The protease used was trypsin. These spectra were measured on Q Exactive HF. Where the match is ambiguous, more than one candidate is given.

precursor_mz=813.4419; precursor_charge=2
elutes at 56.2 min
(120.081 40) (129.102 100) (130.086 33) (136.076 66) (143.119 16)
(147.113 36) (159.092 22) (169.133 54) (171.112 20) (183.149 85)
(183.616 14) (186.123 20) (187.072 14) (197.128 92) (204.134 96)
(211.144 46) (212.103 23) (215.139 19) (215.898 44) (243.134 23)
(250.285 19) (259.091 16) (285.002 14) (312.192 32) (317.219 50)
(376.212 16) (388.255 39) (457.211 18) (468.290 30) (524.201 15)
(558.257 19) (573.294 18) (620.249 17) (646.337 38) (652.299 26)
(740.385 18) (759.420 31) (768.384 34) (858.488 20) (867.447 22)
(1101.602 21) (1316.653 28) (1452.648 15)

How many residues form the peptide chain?
It has 15 residues.

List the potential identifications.
#1 VPLTDNQVIEEALGK [confident]

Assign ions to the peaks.
129.102 y1-H2O; 130.086 y1-NH3; 143.119 LG-CO internal; 147.113 y1; 169.133 a2; 171.112 LG internal; 183.149 PL-CO internal; 186.123 y2-H2O; 197.128 b2; 204.134 y2; 211.144 PL internal; 215.139 LT internal; 243.134 IE internal; 259.091 EE internal; 312.192 PLT internal; 317.219 y3; 388.255 y4; 646.337 y6; 740.385 a7; 759.420 y7; 768.384 b7; 858.488 y8; 867.447 b8; 1316.653 y12

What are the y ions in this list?
y1, y2, y3, y4, y6, y7, y8 and y12.

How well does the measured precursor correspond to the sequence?
The deviation from the calculated m/z of 813.4409 is +1.3 ppm.